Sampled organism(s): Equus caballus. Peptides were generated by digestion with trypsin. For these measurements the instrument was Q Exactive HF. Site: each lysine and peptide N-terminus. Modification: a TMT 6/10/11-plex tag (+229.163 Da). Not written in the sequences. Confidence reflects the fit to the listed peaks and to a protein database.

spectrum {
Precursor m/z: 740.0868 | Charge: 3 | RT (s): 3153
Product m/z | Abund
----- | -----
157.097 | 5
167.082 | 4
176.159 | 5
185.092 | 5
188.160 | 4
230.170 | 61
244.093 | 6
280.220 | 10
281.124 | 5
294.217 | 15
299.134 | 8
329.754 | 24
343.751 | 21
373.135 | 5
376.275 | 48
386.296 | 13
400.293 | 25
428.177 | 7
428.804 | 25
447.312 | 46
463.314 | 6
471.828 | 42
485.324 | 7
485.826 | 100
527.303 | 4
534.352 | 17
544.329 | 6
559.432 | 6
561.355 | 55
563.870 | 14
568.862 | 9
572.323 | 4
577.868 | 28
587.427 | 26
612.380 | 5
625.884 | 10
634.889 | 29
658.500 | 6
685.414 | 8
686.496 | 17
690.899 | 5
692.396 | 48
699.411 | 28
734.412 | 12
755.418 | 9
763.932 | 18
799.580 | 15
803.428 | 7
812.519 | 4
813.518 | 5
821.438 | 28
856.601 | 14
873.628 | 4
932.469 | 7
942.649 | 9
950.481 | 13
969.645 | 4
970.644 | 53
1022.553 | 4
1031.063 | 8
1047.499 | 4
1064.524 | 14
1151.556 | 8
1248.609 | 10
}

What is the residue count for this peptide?
Number of residues: 14.

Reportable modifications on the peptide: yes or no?
The answer is no.

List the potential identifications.
KVLGNPSNEEMNAK
Estimated confidence: firm, 99%
Competing matches: none in contention

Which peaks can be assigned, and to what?
internal-PS-28 157.097; internal-PS-18 167.082; internal-PS 185.092; cleaved tag 230.170; internal-NE 244.093; internal-NPS-18 281.124; b1^2 294.217; internal-NPS 299.134; b2^2 343.751; internal-NEE 373.135; y1 376.275; b3^2 400.293; internal-PSNE 428.177; b4^2 428.804; y2 447.312; b5^2 485.826; b6^2 534.352; y3-17 544.329; a1 559.432; y3 561.355; b7-18^2 568.862; b7^2 577.868; b1 587.427; b8-18^2 625.884; b8^2 634.889; a2 658.500; b2 686.496; b9-17^2 690.899; y4 692.396; b9^2 699.411; p-17^3 734.412; b10-17^2 755.418; b10^2 763.932; b3 799.580; y5-18 803.428; y5 821.438; b4 856.601; y6-18 932.469; a5 942.649; y6 950.481; b5 970.644; y7-17 1047.499; y7 1064.524; y8 1151.556; y9 1248.609

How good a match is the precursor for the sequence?
The computed m/z is 740.0871; the error is therefore -0.5 ppm.